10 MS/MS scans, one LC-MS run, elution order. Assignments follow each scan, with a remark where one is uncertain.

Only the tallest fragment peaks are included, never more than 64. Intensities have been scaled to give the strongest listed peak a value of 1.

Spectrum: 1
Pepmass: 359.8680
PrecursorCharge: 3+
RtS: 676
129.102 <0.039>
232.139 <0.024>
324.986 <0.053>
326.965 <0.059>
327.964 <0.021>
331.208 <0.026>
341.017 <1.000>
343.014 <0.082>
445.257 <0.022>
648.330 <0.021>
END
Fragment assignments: y2+ = 232.139, y3+ = 331.208, y6+ = 648.330, y8++ = 445.257
Possible sequences:
1. TSLKDTTVGR	fairly confident, 90%

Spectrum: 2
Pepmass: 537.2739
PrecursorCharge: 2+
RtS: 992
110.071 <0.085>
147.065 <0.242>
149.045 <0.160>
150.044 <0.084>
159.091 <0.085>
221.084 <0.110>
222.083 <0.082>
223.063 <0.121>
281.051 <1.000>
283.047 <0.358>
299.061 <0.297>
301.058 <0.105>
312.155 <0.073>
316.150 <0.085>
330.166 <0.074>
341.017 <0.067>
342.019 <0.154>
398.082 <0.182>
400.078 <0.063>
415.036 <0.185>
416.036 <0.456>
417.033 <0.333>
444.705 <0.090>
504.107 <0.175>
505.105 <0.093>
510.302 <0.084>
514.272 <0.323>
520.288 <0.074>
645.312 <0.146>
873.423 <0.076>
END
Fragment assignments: y6+ = 514.272, y7+ = 645.312, y9+ = 873.423, b3+ = 330.166, b3-H2O+ = 312.155
Possible sequences:
1. LSEVMPGAGGR	fairly confident, 90%

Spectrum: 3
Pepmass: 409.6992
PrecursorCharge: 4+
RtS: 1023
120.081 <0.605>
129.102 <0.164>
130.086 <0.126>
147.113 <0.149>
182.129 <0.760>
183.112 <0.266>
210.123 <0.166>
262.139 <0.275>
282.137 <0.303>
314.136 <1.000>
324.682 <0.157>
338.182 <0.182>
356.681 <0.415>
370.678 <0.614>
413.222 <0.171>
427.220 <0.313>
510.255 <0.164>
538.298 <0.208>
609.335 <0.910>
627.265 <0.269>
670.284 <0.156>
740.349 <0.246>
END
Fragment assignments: y1+ = 147.113, y2+ = 262.139, y4+ = 510.255, b5+ = 627.265, b5++ = 314.136, b6+ = 740.349, b6++ = 370.678, b7++ = 427.220, y1-H2O+ = 129.102, y1-NH3+ = 130.086, immonium F = 120.081
Possible sequences:
1. RAM(ox)HDIIASDTFDK	fairly confident, 90%

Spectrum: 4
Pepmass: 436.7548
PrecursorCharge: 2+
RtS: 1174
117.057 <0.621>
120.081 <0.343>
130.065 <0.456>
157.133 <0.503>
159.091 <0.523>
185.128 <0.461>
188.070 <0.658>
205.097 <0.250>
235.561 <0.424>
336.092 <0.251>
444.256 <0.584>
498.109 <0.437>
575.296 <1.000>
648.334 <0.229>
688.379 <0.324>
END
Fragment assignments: y4+ = 444.256, y5+ = 575.296, y6+ = 688.379, b2+ = 185.128, a2+ = 157.133
Possible sequences:
1. ALIMAPTR	fairly confident, 90%

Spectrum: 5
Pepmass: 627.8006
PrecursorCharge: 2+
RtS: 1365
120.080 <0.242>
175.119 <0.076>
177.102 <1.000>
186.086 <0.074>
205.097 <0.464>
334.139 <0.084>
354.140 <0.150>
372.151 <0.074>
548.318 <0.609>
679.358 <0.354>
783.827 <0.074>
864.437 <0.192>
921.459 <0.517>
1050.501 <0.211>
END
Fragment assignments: y1+ = 175.119, y4+ = 548.318, y5+ = 679.358, y7+ = 864.437, y8+ = 921.459, y9+ = 1050.501, b2+ = 205.097, b3+ = 334.139, a2+ = 177.102, int GQ = 186.086, int EGGQ = 372.151, immonium F = 120.080
Possible sequences:
1. GFEGGQMPLYR	confident, 99%

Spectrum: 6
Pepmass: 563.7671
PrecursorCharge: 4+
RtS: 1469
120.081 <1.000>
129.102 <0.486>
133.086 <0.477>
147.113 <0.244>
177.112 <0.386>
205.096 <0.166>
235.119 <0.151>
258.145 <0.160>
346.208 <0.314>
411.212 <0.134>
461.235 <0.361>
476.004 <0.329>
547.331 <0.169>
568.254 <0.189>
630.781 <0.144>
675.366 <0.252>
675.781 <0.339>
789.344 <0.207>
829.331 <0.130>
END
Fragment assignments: y1+ = 147.113, y3+ = 346.208, y4+ = 461.235, y6+ = 675.366, b2+ = 205.096, b7+ = 829.331, b11++ = 675.781, b13++ = 789.344, y1-H2O+ = 129.102, y2-NH3+ = 258.145, int PH = 235.119, immonium F = 120.081
Possible sequences:
1. FGPHQDM(ox)MFKDLNLTDAQK	leaning, 75%
2. FGPHQDMM(ox)FKDLNLTDAQK	doubtful, 10%

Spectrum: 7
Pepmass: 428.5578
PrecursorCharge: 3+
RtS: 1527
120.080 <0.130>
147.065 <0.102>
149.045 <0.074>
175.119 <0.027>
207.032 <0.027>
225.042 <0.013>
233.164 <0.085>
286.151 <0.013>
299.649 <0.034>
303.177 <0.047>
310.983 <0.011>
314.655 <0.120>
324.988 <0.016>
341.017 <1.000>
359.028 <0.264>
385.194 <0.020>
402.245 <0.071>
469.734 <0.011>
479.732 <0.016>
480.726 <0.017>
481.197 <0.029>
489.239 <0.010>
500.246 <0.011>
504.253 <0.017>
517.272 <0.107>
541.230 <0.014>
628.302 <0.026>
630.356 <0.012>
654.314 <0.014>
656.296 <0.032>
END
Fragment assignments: y1+ = 175.119, y4+ = 517.272, y5+ = 630.356, b7+ = 654.314, y4-NH3+ = 500.246
Possible sequences:
1. (pyro)-QLASSPSIIDNR	fairly confident, 85%

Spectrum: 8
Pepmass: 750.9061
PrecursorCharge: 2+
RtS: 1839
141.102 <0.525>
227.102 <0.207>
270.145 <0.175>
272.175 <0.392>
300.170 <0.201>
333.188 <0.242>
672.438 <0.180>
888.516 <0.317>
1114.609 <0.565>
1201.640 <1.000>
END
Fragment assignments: y3+ = 333.188, y6+ = 672.438, y8+ = 888.516, y10+ = 1114.609, y11+ = 1201.640, b2+ = 300.170, a2+ = 272.175, int PE = 227.102
Possible sequences:
1. IWSPETDLLLASR	fairly confident, 90%

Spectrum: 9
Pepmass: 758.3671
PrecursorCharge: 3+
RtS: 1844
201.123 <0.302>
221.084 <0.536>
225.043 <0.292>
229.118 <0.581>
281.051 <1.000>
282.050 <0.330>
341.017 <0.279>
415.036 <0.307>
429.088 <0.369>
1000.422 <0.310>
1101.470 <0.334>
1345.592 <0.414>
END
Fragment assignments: y8+ = 1000.422, y9+ = 1101.470, y11+ = 1345.592, b2+ = 229.118, a2+ = 201.123
Possible sequences:
1. LDIDTTGLVLMTDDGQWSHR	tentative, 60%

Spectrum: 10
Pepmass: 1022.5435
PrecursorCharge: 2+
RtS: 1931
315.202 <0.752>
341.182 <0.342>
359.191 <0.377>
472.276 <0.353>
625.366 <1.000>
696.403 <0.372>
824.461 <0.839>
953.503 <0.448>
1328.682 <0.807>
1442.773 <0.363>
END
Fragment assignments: y3+ = 315.202, y7+ = 625.366, y8+ = 696.403, y10+ = 824.461, y11+ = 953.503, y14+ = 1328.682, b4+ = 359.191, b5+ = 472.276, b4-H2O+ = 341.182
Possible sequences:
1. TGSLIMIFEVEGAAPAAAPAK	fairly confident, 90%

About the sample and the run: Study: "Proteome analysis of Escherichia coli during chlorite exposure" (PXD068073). Sample organism: Escherichia coli. Digestion: trypsin. The instrument used was Orbitrap Astral.